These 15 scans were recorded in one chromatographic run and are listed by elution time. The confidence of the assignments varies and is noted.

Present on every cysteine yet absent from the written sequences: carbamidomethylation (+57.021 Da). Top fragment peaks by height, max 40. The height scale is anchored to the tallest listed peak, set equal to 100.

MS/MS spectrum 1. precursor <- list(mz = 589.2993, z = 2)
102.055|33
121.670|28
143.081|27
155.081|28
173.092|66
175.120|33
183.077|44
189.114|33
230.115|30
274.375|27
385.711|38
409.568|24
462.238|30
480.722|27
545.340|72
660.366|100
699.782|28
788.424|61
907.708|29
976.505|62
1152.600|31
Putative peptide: EASTQDSGLLR isolated at M+1 - confident, 99%
PTMs: none
Cleavages seen: 5 of 10
Taxon: Physcomitrium patens
Peak assignments:
102.055|33 a1
121.670|28 unknown
143.081|27 unknown
155.081|28 unknown
173.092|66 a2
175.120|33 y1
183.077|44 b2-H2O
189.114|33 unknown
230.115|30 internal-TQ
274.375|27 unknown
385.711|38 y7-H2O(2+)
409.568|24 unknown
462.238|30 unknown
480.722|27 unknown
545.340|72 y5
660.366|100 y6
699.782|28 unknown
788.424|61 y7
907.708|29 unknown
976.505|62 y9
1152.600|31 unknown

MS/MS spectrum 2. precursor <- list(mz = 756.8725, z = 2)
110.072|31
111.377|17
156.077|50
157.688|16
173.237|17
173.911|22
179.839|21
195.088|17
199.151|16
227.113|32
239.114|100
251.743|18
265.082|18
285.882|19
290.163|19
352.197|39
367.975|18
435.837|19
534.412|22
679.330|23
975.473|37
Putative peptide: THLADPWHNTIAH - fairly confident, 90%
PTMs: none
Cleavages seen: 5 of 12
Specificity: one end was not made by the enzyme
Peak assignments:
110.072|31 immonium H
111.377|17 unknown
156.077|50 y1
157.688|16 unknown
173.237|17 unknown
173.911|22 unknown
179.839|21 unknown
195.088|17 unknown
199.151|16 unknown
227.113|32 y2
239.114|100 b2
251.743|18 unknown
265.082|18 unknown
285.882|19 unknown
290.163|19 unknown
352.197|39 b3
367.975|18 unknown
435.837|19 unknown
534.412|22 unknown
679.330|23 b12(2+)
975.473|37 y8

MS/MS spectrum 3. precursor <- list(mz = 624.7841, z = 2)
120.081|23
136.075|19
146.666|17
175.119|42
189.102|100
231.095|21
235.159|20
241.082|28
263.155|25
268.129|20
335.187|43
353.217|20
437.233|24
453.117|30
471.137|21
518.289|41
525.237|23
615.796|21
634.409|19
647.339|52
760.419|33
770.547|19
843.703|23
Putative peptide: EEDDLETLER - fairly confident, 90%
PTMs: none
Cleavages seen: 4 of 9
Taxon: Physcomitrium patens
Peak assignments:
120.081|23 unknown
136.075|19 unknown
146.666|17 unknown
175.119|42 y1
189.102|100 unknown
231.095|21 a2
235.159|20 unknown
241.082|28 b2-H2O
263.155|25 unknown
268.129|20 unknown
335.187|43 unknown
353.217|20 unknown
437.233|24 unknown
453.117|30 unknown
471.137|21 b4-H2O
518.289|41 y4
525.237|23 unknown
615.796|21 unknown
634.409|19 unknown
647.339|52 y5
760.419|33 y6
770.547|19 unknown
843.703|23 unknown

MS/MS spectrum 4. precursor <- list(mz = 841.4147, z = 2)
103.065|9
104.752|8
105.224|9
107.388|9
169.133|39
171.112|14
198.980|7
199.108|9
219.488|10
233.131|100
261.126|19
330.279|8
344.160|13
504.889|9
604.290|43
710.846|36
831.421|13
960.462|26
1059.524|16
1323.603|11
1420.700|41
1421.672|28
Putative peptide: M(ox)LPTYVENLPSGSEK isolated at M+1 - fairly confident, 90%
PTMs: oxidation on M1
Cleavages seen: 5 of 14
Peak assignments:
103.065|9 unknown
104.752|8 unknown
105.224|9 unknown
107.388|9 unknown
169.133|39 unknown
171.112|14 internal-PT-CO
198.980|7 unknown
199.108|9 internal-PT
219.488|10 unknown
233.131|100 a2
261.126|19 b2
330.279|8 unknown
344.160|13 unknown
504.889|9 unknown
604.290|43 y6
710.846|36 y13(2+)
831.421|13 y8
960.462|26 y9
1059.524|16 y10
1323.603|11 unknown
1420.700|41 y13
1421.672|28 unknown

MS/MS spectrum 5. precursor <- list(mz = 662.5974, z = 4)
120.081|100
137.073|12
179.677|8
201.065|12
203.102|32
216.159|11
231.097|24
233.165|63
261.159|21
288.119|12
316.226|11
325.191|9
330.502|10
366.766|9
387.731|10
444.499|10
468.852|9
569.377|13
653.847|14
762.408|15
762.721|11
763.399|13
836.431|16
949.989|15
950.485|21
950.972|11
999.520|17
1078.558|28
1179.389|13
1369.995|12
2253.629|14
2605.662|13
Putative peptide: FLTEGTVDINHLHDKNQDLALPR isolated at M+1 - fairly confident, 90%
PTMs: none
Cleavages seen: 6 of 22
Taxon: Physcomitrium patens
Peak assignments:
120.081|100 immonium F
137.073|12 unknown
179.677|8 unknown
201.065|12 unknown
203.102|32 internal-TE-CO
216.159|11 unknown
231.097|24 internal-TE
233.165|63 a2
261.159|21 b2
288.119|12 internal-TEG
316.226|11 unknown
325.191|9 unknown
330.502|10 unknown
366.766|9 unknown
387.731|10 unknown
444.499|10 unknown
468.852|9 unknown
569.377|13 y5
653.847|14 y11(2+)
762.408|15 unknown
762.721|11 unknown
763.399|13 unknown
836.431|16 unknown
949.989|15 y16(2+)
950.485|21 y16(2+) 13C
950.972|11 unknown
999.520|17 y17(2+)
1078.558|28 y19(2+)
1179.389|13 unknown
1369.995|12 unknown
2253.629|14 unknown
2605.662|13 unknown

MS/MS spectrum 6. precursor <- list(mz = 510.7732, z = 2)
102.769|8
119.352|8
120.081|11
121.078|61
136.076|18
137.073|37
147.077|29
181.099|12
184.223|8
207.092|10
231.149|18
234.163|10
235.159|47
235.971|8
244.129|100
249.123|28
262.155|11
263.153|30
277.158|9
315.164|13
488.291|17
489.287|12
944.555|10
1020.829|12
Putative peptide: SGVYSVIAPQ - doubtful, 30%; other - leaning, 70%
Peak assignments:
102.769|8 unknown
119.352|8 unknown
120.081|11 unknown
121.078|61 unknown
136.076|18 immonium Y
137.073|37 unknown
147.077|29 y1
181.099|12 unknown
184.223|8 unknown
207.092|10 unknown
231.149|18 unknown
234.163|10 unknown
235.159|47 unknown
235.971|8 unknown
244.129|100 b3
249.123|28 unknown
262.155|11 unknown
263.153|30 unknown
277.158|9 unknown
315.164|13 y3
488.291|17 unknown
489.287|12 unknown
944.555|10 unknown
1020.829|12 unknown

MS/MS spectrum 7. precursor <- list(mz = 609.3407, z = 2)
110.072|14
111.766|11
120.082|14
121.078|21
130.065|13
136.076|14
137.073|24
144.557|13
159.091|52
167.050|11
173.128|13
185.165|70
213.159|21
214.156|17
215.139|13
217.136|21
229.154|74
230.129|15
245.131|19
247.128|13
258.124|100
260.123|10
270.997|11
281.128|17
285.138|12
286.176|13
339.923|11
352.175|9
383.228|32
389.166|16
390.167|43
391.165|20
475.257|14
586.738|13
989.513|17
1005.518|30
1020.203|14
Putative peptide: VLWTHPTPGPL - tentative, 60%; other - tentative, 40%
Peak assignments:
110.072|14 immonium H
111.766|11 unknown
120.082|14 unknown
121.078|21 unknown
130.065|13 unknown
136.076|14 unknown
137.073|24 unknown
144.557|13 unknown
159.091|52 immonium W
167.050|11 unknown
173.128|13 unknown
185.165|70 a2
213.159|21 b2
214.156|17 unknown
215.139|13 unknown
217.136|21 unknown
229.154|74 y2
230.129|15 unknown
245.131|19 unknown
247.128|13 unknown
258.124|100 unknown
260.123|10 unknown
270.997|11 unknown
281.128|17 unknown
285.138|12 unknown
286.176|13 y3
339.923|11 unknown
352.175|9 unknown
383.228|32 y4
389.166|16 unknown
390.167|43 unknown
391.165|20 unknown
475.257|14 unknown
586.738|13 unknown
989.513|17 b9
1005.518|30 y9
1020.203|14 unknown

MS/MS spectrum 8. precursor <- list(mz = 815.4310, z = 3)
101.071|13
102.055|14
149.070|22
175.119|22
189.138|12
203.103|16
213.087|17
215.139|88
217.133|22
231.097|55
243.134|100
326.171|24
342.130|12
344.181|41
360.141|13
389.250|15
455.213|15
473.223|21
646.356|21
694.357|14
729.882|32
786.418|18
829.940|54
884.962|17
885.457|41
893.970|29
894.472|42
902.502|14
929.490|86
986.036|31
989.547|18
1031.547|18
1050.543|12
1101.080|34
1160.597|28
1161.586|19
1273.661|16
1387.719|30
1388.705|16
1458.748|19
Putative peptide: IETELAQSLANLEEQKQETLR isolated at M+1 - confident, 99%
PTMs: none
Cleavages seen: 16 of 20
Taxon: Physcomitrium patens
Peak assignments:
101.071|13 immonium Q
102.055|14 immonium E
149.070|22 unknown
175.119|22 y1
189.138|12 unknown
203.103|16 internal-ET-CO
213.087|17 internal-ET-H2O
215.139|88 a2
217.133|22 unknown
231.097|55 internal-ET
243.134|100 b2
326.171|24 b3-H2O
342.130|12 internal-ETE-H2O
344.181|41 b3
360.141|13 internal-ETE
389.250|15 y3
455.213|15 b4-H2O
473.223|21 b4
646.356|21 y5
694.357|14 y11(2+)
729.882|32 y12(2+)
786.418|18 y13(2+)
829.940|54 y14(2+)
884.962|17 y15-H2O(2+)
885.457|41 y15-NH3(2+)
893.970|29 y15(2+)
894.472|42 y15(2+) 13C
902.502|14 y7
929.490|86 y16(2+)
986.036|31 y17(2+)
989.547|18 unknown
1031.547|18 y8
1050.543|12 y18(2+)
1101.080|34 y19(2+)
1160.597|28 y9
1161.586|19 unknown
1273.661|16 y10
1387.719|30 y11
1388.705|16 unknown
1458.748|19 y12

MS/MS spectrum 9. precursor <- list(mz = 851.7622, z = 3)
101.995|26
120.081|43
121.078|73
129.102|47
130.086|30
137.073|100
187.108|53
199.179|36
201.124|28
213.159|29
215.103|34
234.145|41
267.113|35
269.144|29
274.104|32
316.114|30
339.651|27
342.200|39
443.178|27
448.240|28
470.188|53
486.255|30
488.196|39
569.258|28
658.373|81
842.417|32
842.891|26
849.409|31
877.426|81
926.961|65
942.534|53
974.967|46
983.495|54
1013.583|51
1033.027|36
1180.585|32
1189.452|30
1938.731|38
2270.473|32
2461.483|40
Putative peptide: VDGDTVLVADVSSNFCSKPIDVSK isolated at M+1 - fairly confident, 90%
PTMs: only the fixed ones
Cleavages seen: 9 of 23
Taxon: Physcomitrium patens
Peak assignments:
101.995|26 unknown
120.081|43 immonium F
121.078|73 unknown
129.102|47 y1-H2O
130.086|30 y1-NH3
137.073|100 unknown
187.108|53 a2
199.179|36 unknown
201.124|28 internal-TV
213.159|29 internal-VL
215.103|34 b2
234.145|41 y2
267.113|35 unknown
269.144|29 unknown
274.104|32 internal-GDT
316.114|30 unknown
339.651|27 unknown
342.200|39 unknown
443.178|27 unknown
448.240|28 y4
470.188|53 b5-H2O
486.255|30 unknown
488.196|39 b5
569.258|28 b6-H2O
658.373|81 y6
842.417|32 unknown
842.891|26 unknown
849.409|31 unknown
877.426|81 y16(2+)
926.961|65 y17(2+)
942.534|53 unknown
974.967|46 unknown
983.495|54 y18(2+)
1013.583|51 unknown
1033.027|36 y19(2+)
1180.585|32 y10
1189.452|30 unknown
1938.731|38 unknown
2270.473|32 unknown
2461.483|40 unknown

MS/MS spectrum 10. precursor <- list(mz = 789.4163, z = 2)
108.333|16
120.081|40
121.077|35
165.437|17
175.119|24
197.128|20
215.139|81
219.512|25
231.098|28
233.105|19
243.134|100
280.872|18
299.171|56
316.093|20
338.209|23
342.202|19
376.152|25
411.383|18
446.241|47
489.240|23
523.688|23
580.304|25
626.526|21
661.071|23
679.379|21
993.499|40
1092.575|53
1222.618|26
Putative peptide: EILEVQADVEYLR isolated at M+1 - confident, 99%
PTMs: none
Cleavages seen: 6 of 12
Taxon: Physcomitrium patens
Peak assignments:
108.333|16 unknown
120.081|40 unknown
121.077|35 unknown
165.437|17 unknown
175.119|24 y1
197.128|20 unknown
215.139|81 a2
219.512|25 unknown
231.098|28 unknown
233.105|19 unknown
243.134|100 b2
280.872|18 unknown
299.171|56 internal-VQA
316.093|20 unknown
338.209|23 b3-H2O
342.202|19 internal-LEV
376.152|25 unknown
411.383|18 unknown
446.241|47 unknown
489.240|23 unknown
523.688|23 unknown
580.304|25 y4
626.526|21 unknown
661.071|23 unknown
679.379|21 y5
993.499|40 y8
1092.575|53 y9
1222.618|26 unknown

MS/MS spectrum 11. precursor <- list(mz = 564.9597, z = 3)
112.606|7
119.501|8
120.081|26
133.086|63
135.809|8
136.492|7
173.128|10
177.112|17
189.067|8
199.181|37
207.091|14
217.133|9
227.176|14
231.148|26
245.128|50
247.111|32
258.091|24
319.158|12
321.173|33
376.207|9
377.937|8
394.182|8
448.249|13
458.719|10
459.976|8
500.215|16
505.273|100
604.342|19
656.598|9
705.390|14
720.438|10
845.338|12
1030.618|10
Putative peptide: LIPCIEFDTVGSVSR - fairly confident, 90%
PTMs: only the fixed ones
Cleavages seen: 5 of 14
Specificity: one end was not made by the enzyme
Peak assignments:
112.606|7 unknown
119.501|8 unknown
120.081|26 immonium F
133.086|63 unknown
135.809|8 unknown
136.492|7 unknown
173.128|10 unknown
177.112|17 unknown
189.067|8 unknown
199.181|37 a2
207.091|14 unknown
217.133|9 unknown
227.176|14 b2
231.148|26 unknown
245.128|50 y2-NH3
247.111|32 unknown
258.091|24 internal-PC
319.158|12 unknown
321.173|33 unknown
376.207|9 unknown
377.937|8 unknown
394.182|8 unknown
448.249|13 y4
458.719|10 unknown
459.976|8 unknown
500.215|16 internal-PCIE
505.273|100 y5
604.342|19 y6
656.598|9 unknown
705.390|14 y7
720.438|10 unknown
845.338|12 unknown
1030.618|10 unknown

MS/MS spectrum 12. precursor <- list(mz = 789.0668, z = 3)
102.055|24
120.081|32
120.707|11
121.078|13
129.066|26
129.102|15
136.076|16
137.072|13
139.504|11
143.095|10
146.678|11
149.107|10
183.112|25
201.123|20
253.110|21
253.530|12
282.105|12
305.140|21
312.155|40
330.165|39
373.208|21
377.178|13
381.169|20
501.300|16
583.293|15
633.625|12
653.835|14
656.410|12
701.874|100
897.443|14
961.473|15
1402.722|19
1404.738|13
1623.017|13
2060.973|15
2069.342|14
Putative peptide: LSEIGAEFDPPQGFFLDKPEK isolated at M+1 - fairly confident, 90%
PTMs: none
Cleavages seen: 7 of 20
Taxon: Physcomitrium patens
Peak assignments:
102.055|24 immonium E
120.081|32 immonium F
120.707|11 unknown
121.078|13 unknown
129.066|26 internal-GA
129.102|15 y1-H2O
136.076|16 unknown
137.072|13 unknown
139.504|11 unknown
143.095|10 unknown
146.678|11 unknown
149.107|10 unknown
183.112|25 b2-H2O
201.123|20 b2
253.110|21 unknown
253.530|12 unknown
282.105|12 unknown
305.140|21 unknown
312.155|40 b3-H2O
330.165|39 b3
373.208|21 y3
377.178|13 unknown
381.169|20 unknown
501.300|16 y4
583.293|15 unknown
633.625|12 unknown
653.835|14 unknown
656.410|12 unknown
701.874|100 y12(2+)
897.443|14 y15(2+)
961.473|15 y17(2+)
1402.722|19 y12
1404.738|13 unknown
1623.017|13 unknown
2060.973|15 unknown
2069.342|14 unknown

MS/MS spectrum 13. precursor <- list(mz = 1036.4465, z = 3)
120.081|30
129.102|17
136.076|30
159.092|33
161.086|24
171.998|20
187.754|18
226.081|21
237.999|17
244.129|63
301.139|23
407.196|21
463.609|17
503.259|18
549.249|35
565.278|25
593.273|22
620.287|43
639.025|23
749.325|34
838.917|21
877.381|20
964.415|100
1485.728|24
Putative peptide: SGVYWSWNNQSNSFEN(deam)ELSQEASDAEK - doubtful, 20%; SGVYWSWN(deam)NQSNSFENELSQEASDAEK - doubtful, 20%; SGVYWSWNNQSN(deam)SFENELSQEASDAEK - doubtful, 15%; SGVYWSWNN(deam)QSNSFENELSQEASDAEK - doubtful, 15%; other - doubtful, 30%
Peak assignments, assuming the first:
120.081|30 immonium F
129.102|17 y1-H2O
136.076|30 immonium Y
159.092|33 immonium W
161.086|24 unknown
171.998|20 unknown
187.754|18 unknown
226.081|21 unknown
237.999|17 unknown
244.129|63 b3
301.139|23 unknown
407.196|21 b4
463.609|17 unknown
503.259|18 unknown
549.249|35 y5
565.278|25 a5
593.273|22 b5
620.287|43 y6
639.025|23 unknown
749.325|34 y7
838.917|21 unknown
877.381|20 y8
964.415|100 y9
1485.728|24 unknown

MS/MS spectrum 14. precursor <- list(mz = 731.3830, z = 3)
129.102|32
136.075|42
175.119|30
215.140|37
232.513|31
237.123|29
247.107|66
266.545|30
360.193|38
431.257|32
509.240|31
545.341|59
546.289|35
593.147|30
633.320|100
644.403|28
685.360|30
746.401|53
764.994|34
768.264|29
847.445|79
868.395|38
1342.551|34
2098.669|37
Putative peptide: LTYTLDEIEGPLTISN(deam)GNLK - fairly confident, 90%
PTMs: deamidation on N16
Cleavages seen: 6 of 19
Taxon: Physcomitrium patens
Peak assignments:
129.102|32 y1-H2O
136.075|42 immonium Y
175.119|30 unknown
215.140|37 b2
232.513|31 unknown
237.123|29 unknown
247.107|66 unknown
266.545|30 unknown
360.193|38 b3-H2O
431.257|32 y4
509.240|31 unknown
545.341|59 unknown
546.289|35 y5
593.147|30 unknown
633.320|100 y6
644.403|28 unknown
685.360|30 unknown
746.401|53 y7
764.994|34 unknown
768.264|29 unknown
847.445|79 y8
868.395|38 unknown
1342.551|34 unknown
2098.669|37 unknown

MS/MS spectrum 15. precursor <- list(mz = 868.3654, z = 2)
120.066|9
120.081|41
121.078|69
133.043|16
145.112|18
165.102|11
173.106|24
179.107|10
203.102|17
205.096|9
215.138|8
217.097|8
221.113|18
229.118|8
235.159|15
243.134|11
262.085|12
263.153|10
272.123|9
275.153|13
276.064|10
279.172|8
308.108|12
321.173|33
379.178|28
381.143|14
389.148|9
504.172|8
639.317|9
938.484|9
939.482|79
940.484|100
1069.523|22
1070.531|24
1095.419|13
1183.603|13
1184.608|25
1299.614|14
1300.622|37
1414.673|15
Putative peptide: LEDCVEYADIFCTT - fairly confident, 90%
PTMs: only the fixed ones
Cleavages seen: 5 of 13
Specificity: one end was not made by the enzyme
Peak assignments:
120.066|9 y1
120.081|41 immonium F
121.078|69 unknown
133.043|16 immonium C(cam)
145.112|18 unknown
165.102|11 unknown
173.106|24 unknown
179.107|10 unknown
203.102|17 y2-H2O
205.096|9 unknown
215.138|8 a2
217.097|8 unknown
221.113|18 y2
229.118|8 unknown
235.159|15 unknown
243.134|11 b2
262.085|12 unknown
263.153|10 unknown
272.123|9 unknown
275.153|13 unknown
276.064|10 unknown
279.172|8 unknown
308.108|12 unknown
321.173|33 unknown
379.178|28 unknown
381.143|14 y3
389.148|9 unknown
504.172|8 unknown
639.317|9 unknown
938.484|9 unknown
939.482|79 unknown
940.484|100 unknown
1069.523|22 unknown
1070.531|24 unknown
1095.419|13 b9
1183.603|13 unknown
1184.608|25 unknown
1299.614|14 unknown
1300.622|37 unknown
1414.673|15 unknown

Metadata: The sample is from Physcomitrium patens. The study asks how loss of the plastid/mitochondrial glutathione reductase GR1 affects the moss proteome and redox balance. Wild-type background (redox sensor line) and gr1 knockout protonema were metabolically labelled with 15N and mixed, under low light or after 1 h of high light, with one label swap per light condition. Sample details: material: protonema; treatment: low light; mixed genotypes: wild type background (plastid roGFP2 sensor line) and gr1 knockout. The protease here was trypsin. Acquisition: HCD on Q Exactive.